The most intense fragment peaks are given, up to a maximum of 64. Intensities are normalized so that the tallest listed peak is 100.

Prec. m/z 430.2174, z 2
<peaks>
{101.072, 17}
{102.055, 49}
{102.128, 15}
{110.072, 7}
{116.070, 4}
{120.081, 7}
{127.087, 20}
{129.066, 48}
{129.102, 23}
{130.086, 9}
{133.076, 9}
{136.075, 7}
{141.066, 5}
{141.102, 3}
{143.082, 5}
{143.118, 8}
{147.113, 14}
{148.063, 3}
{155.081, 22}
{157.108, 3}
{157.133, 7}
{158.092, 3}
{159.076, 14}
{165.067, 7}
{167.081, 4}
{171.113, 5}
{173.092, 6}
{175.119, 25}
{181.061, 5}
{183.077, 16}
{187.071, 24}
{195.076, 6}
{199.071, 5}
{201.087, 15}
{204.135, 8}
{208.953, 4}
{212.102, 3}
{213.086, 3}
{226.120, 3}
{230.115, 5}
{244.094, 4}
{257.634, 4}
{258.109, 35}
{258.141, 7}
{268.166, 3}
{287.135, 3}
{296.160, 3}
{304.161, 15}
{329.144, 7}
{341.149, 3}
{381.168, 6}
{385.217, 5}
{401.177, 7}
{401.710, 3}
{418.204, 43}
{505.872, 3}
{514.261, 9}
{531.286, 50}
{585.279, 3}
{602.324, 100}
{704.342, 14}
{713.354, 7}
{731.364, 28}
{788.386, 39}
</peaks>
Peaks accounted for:
101.072,a2
102.055,imm E
129.066,b2
157.108,y1-H2O
158.092,y1-NH3
159.076,int(GE-CO)
173.092,int(EA-CO)
175.119,y1
183.077,int(EA-H2O)
187.071,int(GE)
201.087,int(EA)
230.115,a3
244.094,int(NE)
257.634,y4-NH3++
258.109,b3
287.135,y2-NH3
304.161,y2
329.144,b4
401.177,y3-NH3
418.204,y3
514.261,y4-NH3
531.286,y4
602.324,y5
713.354,y6-H2O
731.364,y6
788.386,y7
Possible identities:
* AGEALNER - 99%
Mods: none
Elemental formula: C34H58N12O14
Calculated monoisotopic mass: 858.4195 Da
Mass error: +0.8 ppm
Share of listed intensity explained: 68%
Cleavages seen: 7 of 7
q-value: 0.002
From protein: Nebulin isoform X1 (neb, A0AC58GGB3)
Protein positions: 2895-2902
Taxon: Danio rerio

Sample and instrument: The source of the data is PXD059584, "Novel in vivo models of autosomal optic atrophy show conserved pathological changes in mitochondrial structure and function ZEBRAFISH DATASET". The sample was prepared from Danio rerio. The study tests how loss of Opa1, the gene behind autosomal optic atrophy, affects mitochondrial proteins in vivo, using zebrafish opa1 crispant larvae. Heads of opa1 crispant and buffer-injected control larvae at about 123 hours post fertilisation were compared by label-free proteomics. Experimental condition: material: larval heads. Digestion of the proteins employed trypsin. For these measurements the instrument was Q Exactive. The peak lists were processed by MaxQuant, which moves fragments of known charge to their 1+ m/z.